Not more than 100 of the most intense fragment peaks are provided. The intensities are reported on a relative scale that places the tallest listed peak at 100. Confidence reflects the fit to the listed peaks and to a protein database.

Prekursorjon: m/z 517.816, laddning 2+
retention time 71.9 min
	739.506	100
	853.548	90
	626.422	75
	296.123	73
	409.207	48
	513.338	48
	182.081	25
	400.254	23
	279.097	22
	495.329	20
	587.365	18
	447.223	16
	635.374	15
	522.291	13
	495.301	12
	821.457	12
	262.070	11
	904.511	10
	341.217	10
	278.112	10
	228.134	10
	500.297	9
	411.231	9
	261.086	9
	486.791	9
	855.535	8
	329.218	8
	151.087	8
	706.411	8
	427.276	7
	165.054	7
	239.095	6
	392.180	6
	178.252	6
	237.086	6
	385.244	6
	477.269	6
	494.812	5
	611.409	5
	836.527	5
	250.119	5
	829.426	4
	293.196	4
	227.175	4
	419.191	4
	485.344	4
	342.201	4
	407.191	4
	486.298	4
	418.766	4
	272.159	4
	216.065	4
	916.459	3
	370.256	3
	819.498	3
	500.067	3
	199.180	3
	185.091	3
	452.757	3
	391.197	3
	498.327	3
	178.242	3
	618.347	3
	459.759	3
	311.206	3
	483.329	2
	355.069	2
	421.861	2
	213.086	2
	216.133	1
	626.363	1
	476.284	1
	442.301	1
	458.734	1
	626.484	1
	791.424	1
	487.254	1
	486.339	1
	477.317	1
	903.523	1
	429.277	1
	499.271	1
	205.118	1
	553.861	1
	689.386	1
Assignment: KSLALLLNY (secure, 99%)
Chemical formula: C49H83N11O13; Backbone bonds with an ion: 7 of 8; From protein: Mortality factor 4-like protein 1 (MORF4L1, Q9UBU8); Protein's organism: Homo sapiens; Residues the ladder does not order: K1-S2
Interpreted peaks:
182.08 y1
199.18 int(LL-CO)
216.13 b2
227.18 int(LL)
228.13 int(LN)
272.16 int(SLA)
278.11 y2-H2O
279.10 y2-NH3
296.12 y2
311.21 b3-H2O
329.22 b3
341.22 int(LLN)
370.26 b7++
385.24 int(SLAL)
391.20 y3-H2O
392.18 y3-NH3
400.25 b4
409.21 y3
418.77 b8-NH3++
427.28 b8++
485.34 a5
495.33 b5-H2O
513.34 b5
522.29 y4
618.35 y5-NH3
626.42 b6
635.37 y5
689.39 y6-NH3
706.41 y6
739.51 b7
819.50 y7
836.53 b8-NH3
853.55 b8

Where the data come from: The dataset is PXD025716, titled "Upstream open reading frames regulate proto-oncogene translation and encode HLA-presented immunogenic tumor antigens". The sample comes from Homo sapiens. No protease step here; the peptides were measured undigested. Ions fragmented via CID.